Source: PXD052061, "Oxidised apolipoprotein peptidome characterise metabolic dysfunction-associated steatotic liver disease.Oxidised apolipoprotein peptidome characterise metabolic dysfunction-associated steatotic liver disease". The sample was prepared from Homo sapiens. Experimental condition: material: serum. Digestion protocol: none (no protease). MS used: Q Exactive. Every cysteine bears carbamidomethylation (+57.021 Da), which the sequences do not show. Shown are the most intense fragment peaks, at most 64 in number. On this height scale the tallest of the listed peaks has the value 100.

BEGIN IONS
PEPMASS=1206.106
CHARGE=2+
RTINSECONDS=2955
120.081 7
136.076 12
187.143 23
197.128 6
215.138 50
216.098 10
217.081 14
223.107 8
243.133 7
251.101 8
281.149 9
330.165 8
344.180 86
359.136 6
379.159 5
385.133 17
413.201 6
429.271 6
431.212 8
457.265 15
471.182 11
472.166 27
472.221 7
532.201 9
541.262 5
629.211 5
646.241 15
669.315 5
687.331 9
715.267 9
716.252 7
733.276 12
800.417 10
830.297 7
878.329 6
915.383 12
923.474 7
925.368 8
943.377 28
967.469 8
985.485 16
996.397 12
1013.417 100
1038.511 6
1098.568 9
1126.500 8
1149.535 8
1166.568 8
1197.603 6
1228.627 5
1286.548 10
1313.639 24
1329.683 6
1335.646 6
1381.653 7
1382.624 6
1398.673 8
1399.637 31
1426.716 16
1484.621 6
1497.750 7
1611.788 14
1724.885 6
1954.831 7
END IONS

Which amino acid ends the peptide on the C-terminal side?
Tyrosine [Y].

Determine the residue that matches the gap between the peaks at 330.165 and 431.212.
The interval measures 101.047 and matches threonine (T), residue mass 101.048.

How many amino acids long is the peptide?
21 residues long.

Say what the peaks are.
immonium F = 120.081, immonium Y = 136.076, b2 = 217.081, b3 = 330.165, int(ELT) = 344.180, y3-H2O = 379.159, b4-H2O = 413.201, b4 = 431.212, b5-H2O = 541.262, b6-H2O = 669.315, b6 = 687.331, b7 = 800.417, y8 = 923.474, b9-H2O = 967.469, b9 = 985.485, y9 = 1038.511, b10 = 1098.568, y10-NH3 = 1149.535, y10 = 1166.568, precursor-NH3^2+ = 1197.603, b11-NH3 = 1228.627, y11 = 1313.639, y12 = 1426.716, y13 = 1497.750, y14 = 1611.788, y15 = 1724.885

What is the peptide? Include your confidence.
SELTQQLNALFQDKLGEVNTY
Match probability: 99%
Lower-ranked matches: none

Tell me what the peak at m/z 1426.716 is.
m/z: 1426.716 | Ion: y12 | Description: the last 12 residues (LFQDKLGEVNTY), charge 1+

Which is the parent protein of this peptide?
Apolipoprotein A-IV (APOA4, P06727), residues 52 to 72.

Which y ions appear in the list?
y8, y9, y10, y11, y12, y13, y14 and y15.

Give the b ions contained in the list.
b2, b3, b4, b6, b7, b9 and b10.